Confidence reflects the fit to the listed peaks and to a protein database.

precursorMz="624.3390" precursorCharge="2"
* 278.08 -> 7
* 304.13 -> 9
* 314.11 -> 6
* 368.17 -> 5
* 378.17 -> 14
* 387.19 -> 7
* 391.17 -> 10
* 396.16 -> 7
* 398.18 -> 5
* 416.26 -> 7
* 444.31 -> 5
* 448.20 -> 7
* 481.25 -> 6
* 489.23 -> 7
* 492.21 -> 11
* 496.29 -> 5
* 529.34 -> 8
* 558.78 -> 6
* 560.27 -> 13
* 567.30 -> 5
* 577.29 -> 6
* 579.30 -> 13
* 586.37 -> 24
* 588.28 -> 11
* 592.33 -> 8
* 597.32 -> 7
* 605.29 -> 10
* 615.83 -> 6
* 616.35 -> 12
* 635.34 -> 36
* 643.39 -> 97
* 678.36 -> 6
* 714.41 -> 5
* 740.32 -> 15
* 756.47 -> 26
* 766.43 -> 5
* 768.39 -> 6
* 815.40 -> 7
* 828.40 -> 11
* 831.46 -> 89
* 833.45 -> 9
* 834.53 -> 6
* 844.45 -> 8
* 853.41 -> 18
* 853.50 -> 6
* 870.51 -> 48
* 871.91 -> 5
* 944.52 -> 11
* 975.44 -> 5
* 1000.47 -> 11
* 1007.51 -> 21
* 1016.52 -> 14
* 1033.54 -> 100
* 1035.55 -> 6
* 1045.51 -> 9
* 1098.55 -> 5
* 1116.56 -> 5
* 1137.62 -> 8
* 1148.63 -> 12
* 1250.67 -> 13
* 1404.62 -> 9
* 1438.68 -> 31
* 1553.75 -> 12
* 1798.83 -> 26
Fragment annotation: 416.26 y4; 529.34 y5; 586.37 y6; 643.39 y7; 756.47 y8; 870.51 y9; 1033.54 y10; 492.21 b4; 605.29 b5; 1016.52 y10-NH3; 815.40 b8-NH3; 615.83 precursor-NH3^2; 278.08 internal M[Dioxidation]N
Best match: TLM[Dioxidation]NLGGLAVAR
Probability: 0.90
Next best: n/a
Mods: dioxidation on M3
Calculated monoisotopic mass: 1246.6704 Da
Precursor error: -5.5 ppm
Intensity explained: 39%
Cleavages seen: 7 of 11
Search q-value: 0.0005
Protein match: Transgelin-2 (TAGLN2, P37802)
Residues: 128-139
Taxon: Homo sapiens
Order not shown by the fragments: T1-L2, A9-R12

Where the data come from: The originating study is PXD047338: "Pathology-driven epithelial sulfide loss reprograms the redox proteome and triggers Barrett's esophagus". Species sampled: Homo sapiens. Proteins were proteolysed with trypsin. What were the spectra measured on? timsTOF Pro 2.